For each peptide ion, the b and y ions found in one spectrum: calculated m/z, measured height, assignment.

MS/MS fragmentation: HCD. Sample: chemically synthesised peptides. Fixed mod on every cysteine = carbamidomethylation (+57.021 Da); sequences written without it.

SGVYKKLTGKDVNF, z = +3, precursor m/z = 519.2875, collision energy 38
145.061 <350> b(2)
166.086 <1000> y(1)
244.129 <630> b(3)
280.129 <130> y(2)
379.198 <90> y(3)
388.737 <60> b(7)++
407.193 <110> b(4)
439.261 <20> b(8)++
467.771 <70> b(9)++
511.287 <30> y(9)++
531.819 <140> b(10)++
535.287 <30> b(5)
575.335 <110> y(10)++
589.332 <260> b(11)++
638.867 <210> b(12)++
656.867 <50> y(11)++
663.382 <110> b(6)
679.341 <90> y(6)
695.888 <70> b(13)++
734.912 <20> y(13)++
776.466 <80> b(7)
780.389 <120> y(7)
877.514 <50> b(8)
893.473 <60> y(8)
934.536 <70> b(9)
1021.568 <70> y(9)

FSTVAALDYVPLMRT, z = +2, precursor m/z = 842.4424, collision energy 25
120.066 <30> y(1)
235.108 <30> b(2)
276.167 <110> y(2)
336.155 <80> b(3)
435.224 <70> b(4)
506.261 <90> b(5)
520.291 <30> y(4)
577.298 <100> b(6)
617.344 <1000> y(5)
690.382 <90> b(7)
716.412 <260> y(6)
725.392 <30> y(13)++
805.409 <90> b(8)
879.476 <300> y(7)
968.472 <70> b(9)
994.503 <610> y(8)
1067.541 <100> b(10)
1107.587 <470> y(9)
1178.624 <420> y(10)
1249.661 <390> y(11)
1348.729 <30> y(12)

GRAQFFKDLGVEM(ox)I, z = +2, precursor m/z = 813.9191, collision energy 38
132.102 <110> y(1)
214.130 <120> b(2)
279.137 <310> y(2)
285.167 <100> b(3)
408.180 <50> y(3)
413.226 <220> b(4)
475.746 <350> b(8)++
532.288 <400> b(9)++
560.294 <300> b(5)
560.799 <90> b(10)++
674.854 <50> b(12)++
707.362 <640> b(6)
835.457 <340> b(7)
950.484 <1000> b(8)
1063.568 <60> b(9)
1120.590 <230> b(10)
1219.658 <100> b(11)
1348.701 <110> b(12)

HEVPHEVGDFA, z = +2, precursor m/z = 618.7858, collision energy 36
237.123 <160> y(2)
267.109 <450> b(2)
300.648 <760> b(5)++
365.169 <1000> b(6)++
366.177 <310> b(3)
414.704 <150> b(7)++
443.214 <120> b(8)++
463.230 <220> b(4)
500.728 <610> b(9)++
508.240 <20> y(5)
574.262 <50> b(10)++
600.289 <170> b(5)
729.331 <100> b(6)
774.342 <40> y(7)
828.400 <30> b(7)
871.394 <80> y(8)
970.463 <10> y(9)
1000.448 <60> b(9)

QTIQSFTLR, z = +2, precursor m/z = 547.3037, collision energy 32
175.119 <170> y(1)
230.114 <160> b(2)
288.203 <70> y(2)
343.198 <80> b(3)
376.208 <30> y(6)++
389.251 <190> y(3)
432.751 <10> y(7)++
536.319 <280> y(4)
623.351 <1000> y(5)
751.410 <940> y(6)
864.494 <660> y(7)
965.541 <150> y(8)

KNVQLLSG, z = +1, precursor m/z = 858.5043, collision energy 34
243.145 <290> b(2)
276.155 <60> y(3)
342.214 <560> b(3)
389.239 <60> y(4)
470.272 <430> b(4)
517.298 <110> y(5)
583.356 <1000> b(5)
696.440 <860> b(6)
783.472 <320> b(7)

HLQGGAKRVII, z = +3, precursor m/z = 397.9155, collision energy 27
132.102 <450> y(1)
190.108 <50> b(3)++
218.619 <50> b(4)++
245.186 <90> y(2)
247.130 <60> b(5)++
251.150 <660> b(2)
314.729 <80> y(5)++
350.247 <80> y(6)++
378.758 <70> y(7)++
379.209 <100> b(3)
407.269 <220> y(8)++
424.746 <430> b(8)++
436.230 <160> b(4)
471.298 <490> y(9)++
474.280 <500> b(9)++
493.252 <310> b(5)
500.355 <250> y(4)
527.840 <1000> y(10)++
530.822 <790> b(10)++
564.289 <110> b(6)
628.450 <260> y(5)
699.488 <100> y(6)
756.509 <70> y(7)
813.531 <310> y(8)
941.589 <30> y(9)
947.553 <10> b(9)

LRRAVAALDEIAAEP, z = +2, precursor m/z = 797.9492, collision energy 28
116.071 <50> y(1)
245.113 <20> y(2)
426.294 <30> b(3)
483.796 <300> b(9)++
548.317 <110> b(10)++
604.859 <60> b(11)++
629.314 <30> y(6)
640.378 <130> b(12)++
675.896 <180> b(13)++
740.418 <1000> b(14)++
966.584 <90> b(9)
1350.785 <20> b(13)

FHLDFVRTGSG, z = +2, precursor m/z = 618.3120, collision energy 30
285.135 <1000> b(2)
398.219 <230> b(3)
477.242 <50> y(5)
513.246 <50> b(4)
544.778 <530> y(10)++
576.310 <60> y(6)
580.796 <20> b(10)++
660.314 <20> b(5)
723.378 <180> y(7)
759.382 <10> b(6)
838.405 <430> y(8)
951.489 <790> y(9)

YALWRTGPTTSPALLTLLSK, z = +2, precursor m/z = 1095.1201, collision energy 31
147.113 <380> y(1)
234.145 <722> y(2)
235.108 <203> b(2)
347.229 <709> y(3)
460.313 <418> y(4)
534.271 <165> b(4)
561.361 <671> y(5)
674.445 <342> y(6)
690.372 <177> b(5)
701.859 <1000> b(13)++
758.401 <987> b(14)++
814.943 <583> b(15)++
865.467 <848> b(16)++
922.009 <203> b(17)++
1022.067 <291> b(19)++
1042.651 <165> y(10)
1046.542 <215> b(9)
1147.589 <405> b(10)
1234.621 <899> b(11)
1402.711 <696> b(13)
1515.795 <722> b(14)
1628.880 <544> b(15)
1729.927 <253> b(16)
1843.011 <430> b(17)
1956.095 <380> b(18)

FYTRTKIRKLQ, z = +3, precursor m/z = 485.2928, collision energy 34
147.076 <390> y(1)
260.160 <30> y(2)
311.139 <30> b(2)
388.255 <30> y(3)
521.846 <20> y(8)++
533.811 <40> b(8)++
544.357 <40> y(4)
572.370 <680> y(9)++
597.859 <220> b(9)++
653.901 <1000> y(10)++
654.401 <830> b(10)++
657.441 <60> y(5)
785.536 <20> y(6)
797.430 <30> b(6)
886.583 <40> y(7)

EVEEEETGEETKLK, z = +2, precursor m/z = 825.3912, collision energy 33
147.113 <308> y(1)
229.118 <750> b(2)
260.197 <365> y(2)
358.161 <385> b(3)
388.292 <289> y(3)
453.251 <58> y(8)++
487.203 <212> b(4)
489.340 <423> y(4)
517.772 <38> y(9)++
582.293 <77> y(10)++
616.246 <115> b(5)
618.382 <289> y(5)
646.814 <115> y(11)++
711.336 <269> y(12)++
745.289 <58> b(6)
747.425 <135> y(6)
760.870 <58> y(13)++
804.446 <885> y(7)
846.336 <19> b(7)
905.494 <1000> y(8)
1032.400 <19> b(9)
1034.536 <711> y(9)
1163.579 <654> y(10)
1292.622 <461> y(11)
1421.664 <481> y(12)
1503.670 <19> b(13)

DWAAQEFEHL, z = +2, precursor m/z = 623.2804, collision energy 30
132.102 <220> y(1)
269.161 <480> y(2)
302.114 <1000> b(2)
373.151 <470> b(3)
398.203 <120> y(3)
444.188 <90> b(4)
545.272 <140> y(4)
674.314 <220> y(5)
802.373 <190> y(6)
873.410 <670> y(7)
944.447 <930> y(8)

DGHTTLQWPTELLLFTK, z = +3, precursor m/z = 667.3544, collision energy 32
147.113 <150> y(1)
248.160 <110> y(2)
310.115 <90> b(3)
377.180 <40> b(7)++
395.229 <190> y(3)
411.162 <110> b(4)
508.313 <190> y(4)
512.210 <180> b(5)
531.316 <580> y(9)++
621.397 <230> y(5)
624.355 <40> y(10)++
625.294 <380> b(6)
734.481 <180> y(6)
753.353 <920> b(7)
863.524 <260> y(7)
939.432 <310> b(8)
964.571 <430> y(8)
1061.624 <1000> y(9)
1247.703 <60> y(10)